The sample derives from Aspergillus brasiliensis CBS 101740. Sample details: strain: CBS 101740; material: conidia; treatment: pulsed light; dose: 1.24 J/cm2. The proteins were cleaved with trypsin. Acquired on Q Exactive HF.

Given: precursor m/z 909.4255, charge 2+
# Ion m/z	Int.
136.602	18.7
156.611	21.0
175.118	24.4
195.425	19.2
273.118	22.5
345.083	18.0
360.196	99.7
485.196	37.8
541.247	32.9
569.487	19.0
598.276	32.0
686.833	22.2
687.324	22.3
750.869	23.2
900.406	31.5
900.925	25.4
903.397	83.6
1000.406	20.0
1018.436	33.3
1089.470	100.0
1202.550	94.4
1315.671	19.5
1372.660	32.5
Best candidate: ETSQGIIADHQYDGQR - 0.99
PTMs: none
Monoisotopic mass: 1816.8340 Da
Share of listed intensity explained: 80%
Backbone bonds with an ion: 8 of 15
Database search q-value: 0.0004
Protein match: Catalase (ASPBRDRAFT_130627, A0A1L9UD77)
Protein's organism: Aspergillus brasiliensis
Residues whose order the peaks leave open: E1-S3, G5-I6, H10-D13, G14-Q15
Fragment ions: y1 = 175.118 | y3 = 360.196 | y7 = 903.397 | y8 = 1018.436 | y9 = 1089.470 | y10 = 1202.550 | y12 = 1372.660 | y12++ = 686.833 | y13++ = 750.869 | y8-H2O = 1000.406 | b5-H2O = 485.196 | b6-H2O = 598.276 | precursor-H2O++ = 900.406 | precursor-NH3++ = 900.925 | int SQG = 273.118